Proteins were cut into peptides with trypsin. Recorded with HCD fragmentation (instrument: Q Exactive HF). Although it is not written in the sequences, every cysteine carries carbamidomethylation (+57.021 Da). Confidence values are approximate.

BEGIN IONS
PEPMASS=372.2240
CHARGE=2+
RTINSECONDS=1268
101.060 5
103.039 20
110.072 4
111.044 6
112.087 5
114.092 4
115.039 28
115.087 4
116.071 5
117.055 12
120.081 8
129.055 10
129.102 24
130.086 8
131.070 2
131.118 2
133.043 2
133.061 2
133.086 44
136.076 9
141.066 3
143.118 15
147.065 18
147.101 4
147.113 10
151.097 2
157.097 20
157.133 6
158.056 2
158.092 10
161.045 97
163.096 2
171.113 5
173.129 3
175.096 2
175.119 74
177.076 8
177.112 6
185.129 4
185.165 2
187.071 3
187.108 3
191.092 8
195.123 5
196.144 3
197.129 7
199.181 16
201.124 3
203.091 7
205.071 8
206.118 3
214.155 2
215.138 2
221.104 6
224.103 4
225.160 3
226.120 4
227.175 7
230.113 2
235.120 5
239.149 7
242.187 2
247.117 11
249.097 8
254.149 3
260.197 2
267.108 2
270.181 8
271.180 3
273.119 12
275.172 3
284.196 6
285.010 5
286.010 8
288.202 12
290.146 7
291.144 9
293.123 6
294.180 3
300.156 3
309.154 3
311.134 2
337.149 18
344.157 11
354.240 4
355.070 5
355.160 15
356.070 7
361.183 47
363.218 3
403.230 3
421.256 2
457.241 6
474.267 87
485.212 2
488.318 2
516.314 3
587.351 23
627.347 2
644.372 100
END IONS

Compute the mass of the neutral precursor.
Computed: 742.433 Da. Method: (m/z − 1.00728) × 2.

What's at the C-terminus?
R = arginine.

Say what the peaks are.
[(175.119, "y(1) +R"), (290.146, "y(2) +D"), (361.183, "y(3) +A"), (474.267, "y(4) +L"), (587.351, "y(5) +I"), (294.180, "y(5)(2+)"), (644.372, "y(6) +G"), (157.097, "b(2) +VG"), (270.181, "b(3) +I"), (158.092, "y(1)-NH3"), (273.119, "y(2)-NH3"), (344.157, "y(3)-NH3"), (457.241, "y(4)-NH3"), (627.347, "y(6)-NH3"), (129.102, "a(2)"), (242.187, "a(3)"), (363.218, "prec-H2O(2+)"), (143.118, "int GI-CO"), (157.133, "int LA-CO"), (171.113, "int GI"), (185.129, "int LA"), (187.071, "int AD"), (199.181, "int IL-CO"), (227.175, "int IL"), (284.196, "int GIL"), (300.156, "int LAD"), (112.087, "Imm-R-NH3")]

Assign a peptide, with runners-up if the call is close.
- VGILADR	very strong, 98%

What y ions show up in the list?
y1, y2, y3, y4, y5 and y6.

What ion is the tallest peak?
At m/z 644.372: y(6), corresponding to the last 6 residues (GILADR), charge 1+.